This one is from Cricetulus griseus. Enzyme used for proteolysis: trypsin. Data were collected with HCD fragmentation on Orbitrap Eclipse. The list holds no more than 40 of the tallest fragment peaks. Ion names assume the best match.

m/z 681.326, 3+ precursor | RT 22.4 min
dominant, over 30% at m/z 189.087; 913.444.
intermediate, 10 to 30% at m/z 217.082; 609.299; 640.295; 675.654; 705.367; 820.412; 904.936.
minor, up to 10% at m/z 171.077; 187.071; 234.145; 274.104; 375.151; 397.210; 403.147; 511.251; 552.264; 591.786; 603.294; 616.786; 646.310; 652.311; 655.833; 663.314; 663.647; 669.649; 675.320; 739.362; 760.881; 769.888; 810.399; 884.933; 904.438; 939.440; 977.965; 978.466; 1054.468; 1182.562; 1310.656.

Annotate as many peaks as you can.
234.145 -> y2, 397.210 -> y3, 511.251 -> y4, 640.295 -> y5, 739.362 -> y6, 810.399 -> y7, 939.440 -> y8, 1054.468 -> y9, 1182.562 -> y10, 591.786 -> y10++, 1310.656 -> y11, 655.833 -> y11++, 705.367 -> y12++, 769.888 -> y13++, 820.412 -> y14++, 884.933 -> y15++, 913.444 -> y16++, 609.299 -> y16+++, 977.965 -> y17++, 652.311 -> y17+++, 217.082 -> b2, 274.104 -> b3, 403.147 -> b4, 552.264 -> b10++, 616.786 -> b11++, 760.881 -> y13-H2O++, 904.438 -> y16-H2O++, 904.936 -> y16-NH3++, 189.087 -> a2, 375.151 -> a4, 675.320 -> precursor-H2O+++, 675.654 -> precursor-NH3+++, 187.071 -> internal-EG, 978.466 -> y17++ isotope

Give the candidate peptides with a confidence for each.
SEGETEVKKDEAVENYSK
Estimated confidence: 99%